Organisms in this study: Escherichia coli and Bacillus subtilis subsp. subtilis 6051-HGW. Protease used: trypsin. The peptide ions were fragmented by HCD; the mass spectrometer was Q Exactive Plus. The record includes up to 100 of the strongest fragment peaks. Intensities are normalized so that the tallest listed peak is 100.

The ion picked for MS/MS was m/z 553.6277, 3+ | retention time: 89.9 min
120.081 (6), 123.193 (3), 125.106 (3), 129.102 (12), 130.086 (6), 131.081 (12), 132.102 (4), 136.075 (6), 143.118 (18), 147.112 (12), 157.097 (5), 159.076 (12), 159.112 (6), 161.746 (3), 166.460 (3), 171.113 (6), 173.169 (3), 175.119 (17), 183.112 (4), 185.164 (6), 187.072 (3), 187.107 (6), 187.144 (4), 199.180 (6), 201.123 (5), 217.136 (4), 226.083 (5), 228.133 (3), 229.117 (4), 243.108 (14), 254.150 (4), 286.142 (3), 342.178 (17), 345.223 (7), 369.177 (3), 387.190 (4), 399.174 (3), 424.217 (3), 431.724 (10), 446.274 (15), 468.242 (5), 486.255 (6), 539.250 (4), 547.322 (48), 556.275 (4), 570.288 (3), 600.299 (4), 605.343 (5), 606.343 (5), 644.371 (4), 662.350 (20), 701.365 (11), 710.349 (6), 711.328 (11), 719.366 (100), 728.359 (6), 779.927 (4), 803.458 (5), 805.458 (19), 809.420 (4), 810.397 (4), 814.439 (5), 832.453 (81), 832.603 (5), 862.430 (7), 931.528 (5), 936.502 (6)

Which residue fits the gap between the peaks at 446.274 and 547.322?
The gap equals 101.048 and corresponds to threonine (T), which has a residue mass of 101.048.

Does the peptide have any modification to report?
No reportable modification.

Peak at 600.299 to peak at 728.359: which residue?
The residue matching the gap of 128.060 is glutamine (Q), residue mass 128.059.

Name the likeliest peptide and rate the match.
GTLDVNQVIGDTTAVR (prob. 99%)

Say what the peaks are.
| m/z | ion |
|---|---|
| 719.366 | y7 |
| 832.453 | y8 |
| 547.322 | y5 |
| 662.350 | y6 |
| 143.118 | internal IG-CO |
| 342.178 | internal VNQ |
| 175.119 | y1 |
| 446.274 | y4 |
| 243.108 | internal NQ |
| 159.076 | b2 |
| 131.081 | a2 |
| 701.365 | y7-H2O |
| 711.328 | b7-NH3 |
| 345.223 | y3 |
| 710.349 | b7-H2O |
| 486.255 | b5 |
| 171.113 | internal IG |
| 728.359 | b7 |
| 201.123 | internal LD-CO |
| 468.242 | b5-H2O |
| 814.439 | y8-H2O |
| 931.528 | y9 |
| 810.397 | b8-NH3 |
| 387.190 | b4 |
| 600.299 | b6 |
| 229.117 | internal LD |
| 254.150 | b3-H2O |
| 809.420 | b8-H2O |
| 369.177 | b4-H2O |
| 286.142 | internal IGD |
| 228.133 | internal QV |